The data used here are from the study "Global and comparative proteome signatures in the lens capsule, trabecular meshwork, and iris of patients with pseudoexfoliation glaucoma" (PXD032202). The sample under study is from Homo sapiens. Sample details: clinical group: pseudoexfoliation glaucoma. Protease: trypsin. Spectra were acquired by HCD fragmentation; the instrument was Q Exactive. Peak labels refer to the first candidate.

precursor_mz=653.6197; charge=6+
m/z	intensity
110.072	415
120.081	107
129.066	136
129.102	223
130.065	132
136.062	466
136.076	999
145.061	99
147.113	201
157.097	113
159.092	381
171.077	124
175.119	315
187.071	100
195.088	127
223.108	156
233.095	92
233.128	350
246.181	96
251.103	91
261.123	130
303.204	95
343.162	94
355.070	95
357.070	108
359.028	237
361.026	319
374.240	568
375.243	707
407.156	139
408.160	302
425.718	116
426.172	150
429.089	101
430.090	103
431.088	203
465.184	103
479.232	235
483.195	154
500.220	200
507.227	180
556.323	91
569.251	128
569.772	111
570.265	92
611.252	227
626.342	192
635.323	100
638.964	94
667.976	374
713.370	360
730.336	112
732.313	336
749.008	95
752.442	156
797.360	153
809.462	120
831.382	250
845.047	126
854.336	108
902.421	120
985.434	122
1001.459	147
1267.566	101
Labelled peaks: y1 +R at 175.119, y6 at 626.342, y7 +S at 713.370, y8(2+) +H at 425.718, y12(2+) at 569.772, y13 +E at 1267.566, y19(3+) at 638.964, y20(2+) +S at 1001.459, y20(3+) at 667.976, y22(3+) +GW at 749.008, y26(3+) at 845.047, b2 +HG at 195.088, b5 +SGS at 426.172, b6 +G at 483.195, b7 +Q at 611.252, b5-H2O at 408.160, b6-H2O at 465.184, b6-H2O(2+) at 233.095, b10-H2O at 854.336, internal GS at 145.061, internal SY-CO at 223.108, internal PY-CO at 233.128, internal SY at 251.103, internal PY at 261.123, imm H at 110.072, imm Y at 136.076, imm W at 159.092
Possible sequences:
1. HGSGSGQSSSYSPYGSGSGWSSSRGPYESGSGHSSGLGHR via the M+2 peak, probability 90%
PTMs: none | Cleavages seen: 14 of 39 | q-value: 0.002 | Source protein: Hornerin (HRNR, Q86YZ3) | Observed mass: 3915.675 Da (M+2 peak) | Order not fixed by the main ion series: H1-G2, S3-S5, S8-Y14, G15-S18, G19-W20, S22-Y27, S29-G32, S35-H39